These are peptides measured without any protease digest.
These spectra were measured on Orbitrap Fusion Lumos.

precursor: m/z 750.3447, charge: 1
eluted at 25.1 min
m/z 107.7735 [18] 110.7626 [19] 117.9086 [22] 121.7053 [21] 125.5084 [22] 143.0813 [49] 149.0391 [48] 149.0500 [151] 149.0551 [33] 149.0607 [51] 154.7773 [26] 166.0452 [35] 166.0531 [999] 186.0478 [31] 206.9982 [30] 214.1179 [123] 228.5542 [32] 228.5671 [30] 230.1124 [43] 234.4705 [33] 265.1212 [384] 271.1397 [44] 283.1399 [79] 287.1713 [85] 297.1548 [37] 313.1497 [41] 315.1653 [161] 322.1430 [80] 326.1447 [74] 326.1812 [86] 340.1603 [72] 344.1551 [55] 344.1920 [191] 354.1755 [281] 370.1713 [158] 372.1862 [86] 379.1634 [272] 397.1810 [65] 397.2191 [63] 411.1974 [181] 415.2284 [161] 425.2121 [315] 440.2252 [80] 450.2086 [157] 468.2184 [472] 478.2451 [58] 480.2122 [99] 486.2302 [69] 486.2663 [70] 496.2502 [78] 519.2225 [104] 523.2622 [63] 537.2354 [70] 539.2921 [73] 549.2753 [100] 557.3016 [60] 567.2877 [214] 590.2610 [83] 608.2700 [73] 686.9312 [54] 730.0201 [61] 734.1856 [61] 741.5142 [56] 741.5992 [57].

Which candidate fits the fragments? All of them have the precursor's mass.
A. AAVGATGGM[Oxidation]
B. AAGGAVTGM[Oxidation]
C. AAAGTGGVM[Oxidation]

Candidate C: AAAGTGGVM[Oxidation]. The b and y ions that match come to 3 for A, 3 for B and 12 for C.

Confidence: 99%
Marked peaks: 143.0813 b2; 166.0531 y1; 214.1179 b3; 230.1124 int AGT; 265.1212 y2; 271.1397 b4; 315.1653 y4-CH4SO; 322.1430 y3; 344.1920 a5; 354.1755 b5-H2O; 372.1862 b5; 379.1634 y4; 411.1974 b6-H2O; 468.2184 b7-H2O; 480.2122 y5; 486.2302 b7; 519.2225 y6-H2O; 537.2354 y6; 567.2877 b8-H2O; 590.2610 y7-H2O; 608.2700 y7